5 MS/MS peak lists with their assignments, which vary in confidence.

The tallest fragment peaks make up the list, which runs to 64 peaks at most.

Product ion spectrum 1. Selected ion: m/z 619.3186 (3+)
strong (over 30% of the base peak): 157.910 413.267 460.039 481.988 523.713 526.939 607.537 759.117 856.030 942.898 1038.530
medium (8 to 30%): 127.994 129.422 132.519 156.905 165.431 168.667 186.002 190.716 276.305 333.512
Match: none found

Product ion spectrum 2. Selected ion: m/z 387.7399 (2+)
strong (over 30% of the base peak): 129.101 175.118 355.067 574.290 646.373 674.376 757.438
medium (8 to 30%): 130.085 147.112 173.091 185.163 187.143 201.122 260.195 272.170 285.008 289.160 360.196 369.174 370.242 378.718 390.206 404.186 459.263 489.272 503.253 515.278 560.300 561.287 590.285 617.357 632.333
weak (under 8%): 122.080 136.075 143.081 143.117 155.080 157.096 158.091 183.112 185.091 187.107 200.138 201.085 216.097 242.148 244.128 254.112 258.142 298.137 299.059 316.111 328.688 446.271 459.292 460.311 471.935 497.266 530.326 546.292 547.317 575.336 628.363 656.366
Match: KADSIIK
How sure: 75%
Labelled peaks: 129.101: y1-18; 646.373: y6; 147.112: y1; 130.085: y1-17; 260.195: y2; 515.278: b5; 183.112: b2-17; 200.138: b2; 258.142: b5^2; 298.137: b3-17; 460.311: y4; 628.363: b6; 497.266: b5-18; 575.336: y5

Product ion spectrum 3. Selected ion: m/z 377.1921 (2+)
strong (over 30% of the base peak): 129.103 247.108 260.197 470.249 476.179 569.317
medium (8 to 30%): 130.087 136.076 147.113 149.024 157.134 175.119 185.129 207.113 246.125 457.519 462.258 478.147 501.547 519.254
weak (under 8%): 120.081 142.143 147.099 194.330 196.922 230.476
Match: unidentified

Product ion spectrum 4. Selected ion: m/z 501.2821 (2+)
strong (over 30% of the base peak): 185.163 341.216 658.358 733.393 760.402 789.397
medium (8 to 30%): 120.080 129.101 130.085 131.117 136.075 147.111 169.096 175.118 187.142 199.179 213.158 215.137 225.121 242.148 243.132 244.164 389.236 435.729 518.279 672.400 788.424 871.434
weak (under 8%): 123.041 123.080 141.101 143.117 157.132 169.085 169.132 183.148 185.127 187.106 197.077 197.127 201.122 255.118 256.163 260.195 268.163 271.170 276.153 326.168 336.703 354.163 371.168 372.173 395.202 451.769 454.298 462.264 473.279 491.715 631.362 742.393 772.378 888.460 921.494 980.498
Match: LQELELEK
How sure: 90%
PTMs: none
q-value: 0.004
Labelled peaks: 760.402: y6; 242.148: b2; 871.434: y7-17; 147.111: y1; 129.101: y1-18; 435.729: y7-18^2; 225.121: b2-17; 130.085: y1-17; 389.236: y3; 518.279: y4; 888.460: y7; 631.362: y5; 276.153: y2; 372.173: ELE internal; 354.163: b3-17; 742.393: y6-18

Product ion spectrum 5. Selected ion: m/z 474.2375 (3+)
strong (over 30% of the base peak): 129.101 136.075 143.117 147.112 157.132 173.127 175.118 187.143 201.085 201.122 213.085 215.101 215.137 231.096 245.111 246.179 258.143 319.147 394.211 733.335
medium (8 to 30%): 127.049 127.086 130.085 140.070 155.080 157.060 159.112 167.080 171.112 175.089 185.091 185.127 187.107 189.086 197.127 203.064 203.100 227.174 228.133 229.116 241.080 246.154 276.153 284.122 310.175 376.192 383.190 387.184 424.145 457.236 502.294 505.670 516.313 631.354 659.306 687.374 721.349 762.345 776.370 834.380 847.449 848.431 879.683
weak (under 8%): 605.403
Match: no reliable match

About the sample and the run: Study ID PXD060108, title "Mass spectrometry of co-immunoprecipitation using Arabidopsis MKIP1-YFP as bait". Sample organism: Arabidopsis thaliana. Proteins were proteolysed with trypsin. Acquisition instrument: Q Exactive. Multiply charged fragments may be listed at their singly charged m/z, since the data were charge-deconvoluted.